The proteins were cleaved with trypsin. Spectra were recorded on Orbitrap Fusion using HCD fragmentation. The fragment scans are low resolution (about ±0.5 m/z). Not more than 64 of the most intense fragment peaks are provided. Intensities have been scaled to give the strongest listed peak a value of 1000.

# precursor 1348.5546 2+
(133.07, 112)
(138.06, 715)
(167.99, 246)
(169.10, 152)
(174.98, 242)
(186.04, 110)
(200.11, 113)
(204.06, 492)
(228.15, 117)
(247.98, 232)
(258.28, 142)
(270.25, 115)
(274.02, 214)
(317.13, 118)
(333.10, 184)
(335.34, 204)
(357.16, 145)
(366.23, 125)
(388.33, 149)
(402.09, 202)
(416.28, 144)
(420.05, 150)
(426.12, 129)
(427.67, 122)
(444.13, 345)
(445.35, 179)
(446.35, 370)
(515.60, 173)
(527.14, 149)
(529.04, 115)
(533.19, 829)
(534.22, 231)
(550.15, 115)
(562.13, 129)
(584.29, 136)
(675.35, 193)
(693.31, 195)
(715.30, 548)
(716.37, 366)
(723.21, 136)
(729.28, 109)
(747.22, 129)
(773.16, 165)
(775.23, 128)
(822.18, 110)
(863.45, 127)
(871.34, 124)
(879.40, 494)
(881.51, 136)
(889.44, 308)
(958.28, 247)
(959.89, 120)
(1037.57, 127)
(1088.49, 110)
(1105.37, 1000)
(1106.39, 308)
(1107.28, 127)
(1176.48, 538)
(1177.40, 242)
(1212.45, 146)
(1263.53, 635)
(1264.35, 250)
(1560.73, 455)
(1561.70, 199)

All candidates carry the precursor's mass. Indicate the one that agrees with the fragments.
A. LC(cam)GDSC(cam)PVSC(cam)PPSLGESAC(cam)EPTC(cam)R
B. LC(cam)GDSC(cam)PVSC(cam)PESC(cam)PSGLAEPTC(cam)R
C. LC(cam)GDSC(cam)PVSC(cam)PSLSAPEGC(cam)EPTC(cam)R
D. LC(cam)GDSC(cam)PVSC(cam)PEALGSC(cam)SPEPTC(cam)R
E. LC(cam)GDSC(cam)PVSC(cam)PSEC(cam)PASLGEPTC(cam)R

C, i.e. LC(cam)GDSC(cam)PVSC(cam)PSLSAPEGC(cam)EPTC(cam)R. Per candidate, the matched b and y ions number 10 for A, 9 for B, 14 for C, 10 for D and 9 for E.

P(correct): 99%
Fragment matches: 174.98 y1 | 274.02 b2 | 317.13 y2-H2O | 335.34 y2 | 446.35 b4 | 533.19 y4 or b5 | 675.35 b6-H2O | 693.31 b6 | 822.18 y6 | 871.34 b8-H2O | 879.40 y7 | 889.44 b8 | 958.28 b9-H2O | 1088.49 y9-NH3 | 1105.37 y9 | 1106.39 y9 M+1 | 1176.48 y10 | 1177.40 y10 M+1 | 1263.53 y11 | 1264.35 y11 M+1 | 1560.73 y14 | 1561.70 y14 M+1